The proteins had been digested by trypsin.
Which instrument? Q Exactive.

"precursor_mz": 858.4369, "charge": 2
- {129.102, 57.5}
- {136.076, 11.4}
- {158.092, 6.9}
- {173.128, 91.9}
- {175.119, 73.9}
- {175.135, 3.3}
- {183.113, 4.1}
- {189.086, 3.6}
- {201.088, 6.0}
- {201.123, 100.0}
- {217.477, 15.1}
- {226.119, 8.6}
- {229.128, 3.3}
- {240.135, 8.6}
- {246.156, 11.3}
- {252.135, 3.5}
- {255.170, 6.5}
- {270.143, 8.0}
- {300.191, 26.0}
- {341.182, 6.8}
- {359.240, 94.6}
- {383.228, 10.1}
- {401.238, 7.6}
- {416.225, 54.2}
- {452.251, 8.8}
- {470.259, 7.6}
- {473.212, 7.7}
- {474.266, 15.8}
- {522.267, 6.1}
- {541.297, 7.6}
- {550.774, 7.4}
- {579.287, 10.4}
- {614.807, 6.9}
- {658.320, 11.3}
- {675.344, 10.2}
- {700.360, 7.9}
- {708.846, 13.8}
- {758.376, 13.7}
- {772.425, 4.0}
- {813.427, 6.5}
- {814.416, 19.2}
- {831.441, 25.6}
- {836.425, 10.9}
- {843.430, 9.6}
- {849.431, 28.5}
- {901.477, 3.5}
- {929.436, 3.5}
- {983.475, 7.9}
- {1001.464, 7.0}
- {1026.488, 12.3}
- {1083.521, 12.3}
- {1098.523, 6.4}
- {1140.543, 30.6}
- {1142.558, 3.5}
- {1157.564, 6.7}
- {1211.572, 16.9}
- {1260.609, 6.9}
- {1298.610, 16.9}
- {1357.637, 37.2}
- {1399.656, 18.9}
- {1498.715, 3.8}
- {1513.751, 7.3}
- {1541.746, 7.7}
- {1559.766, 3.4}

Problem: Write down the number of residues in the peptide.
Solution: A total of 17 residues.

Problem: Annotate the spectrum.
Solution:
m/z 175.119: y1 +R
m/z 246.156: y2 +A
m/z 359.240: y3 +L
m/z 474.266: y4 +D
m/z 831.441: y7 +NSR
m/z 522.267: y9²⁺ +PD
m/z 550.774: y10²⁺ +G
m/z 1157.564: y11 +G
m/z 579.287: y11²⁺
m/z 614.807: y12²⁺ +A
m/z 658.320: y13²⁺ +S
m/z 708.846: y14²⁺ +T
m/z 758.376: y15²⁺ +V
m/z 201.123: b2 +SI
m/z 300.191: b3 +V
m/z 401.238: b4 +T
m/z 1357.637: b14
m/z 1541.746: b16 +LA
m/z 158.092: y1-NH3
m/z 229.128: y2-NH3
m/z 813.427: y7-H2O
m/z 814.416: y7-NH3
m/z 929.436: y8-NH3
m/z 1026.488: y9-NH3
m/z 1083.521: y10-NH3
m/z 1140.543: y11-NH3
m/z 1211.572: y12-NH3
m/z 1298.610: y13-NH3
m/z 1399.656: y14-NH3
m/z 1498.715: y15-NH3
m/z 183.113: b2-H2O
m/z 383.228: b4-H2O
m/z 470.259: b5-H2O
m/z 541.297: b6-H2O
m/z 173.128: a2
m/z 1513.751: a16
m/z 849.431: precursor-H2O²⁺
m/z 189.086: internal-TS
m/z 473.212: internal-DNSR

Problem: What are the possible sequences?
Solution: SIVTSAGGPDNSRDLAR
Assignment confidence: 0.99
Also possible: n/a

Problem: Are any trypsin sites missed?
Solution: The chain stayed uncut after R13, which makes 1.